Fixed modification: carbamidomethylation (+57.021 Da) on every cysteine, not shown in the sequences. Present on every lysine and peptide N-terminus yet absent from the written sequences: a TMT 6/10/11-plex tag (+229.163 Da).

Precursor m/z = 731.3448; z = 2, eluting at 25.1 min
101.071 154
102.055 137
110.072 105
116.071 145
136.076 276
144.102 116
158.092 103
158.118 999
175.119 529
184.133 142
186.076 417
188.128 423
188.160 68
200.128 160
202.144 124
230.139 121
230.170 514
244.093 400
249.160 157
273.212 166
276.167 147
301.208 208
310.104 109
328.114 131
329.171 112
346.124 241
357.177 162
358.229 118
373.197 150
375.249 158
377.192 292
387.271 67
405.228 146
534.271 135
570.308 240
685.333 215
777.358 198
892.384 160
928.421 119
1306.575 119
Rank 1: AGPDDNEEVMR, almost certain
Molecular formula: C56[13C]4H97N16[15N]O23S
Calculated mass: 1460.6768 Da
Bonds covered: 7 of 10
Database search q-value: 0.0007
Protein match: General transcription factor IIE subunit 1 (Gtf2e1, Q9D0D5)
Organism: Mus musculus
Measured neutral mass: 1460.675 Da
Order taken from the database: P3-D4, N6-E7, V9-M10
Peak identities:
ion	m/z
E immonium	102.06
y1-NH3	158.09
y1	175.12
whole tag	230.17
a1	273.21
b1	301.21
internal PDD	328.11
b2	358.23
y3	405.23
y4	534.27
b4	570.31
b5	685.33
y6	777.36
y7	892.38
b7	928.42

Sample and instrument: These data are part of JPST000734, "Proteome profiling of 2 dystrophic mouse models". Sample origin: Mus musculus. Experimental condition: strain: C57BL/6 background; material: tibialis anterior muscle; health: mixed: healthy and Duchenne muscular dystrophy models; multiplexed genotypes: wild type, mdx, mdx52 (3 mice each); fraction: IEF fraction 07. The peptides come from proteins digested with trypsin. Setup: Q Exactive, HCD.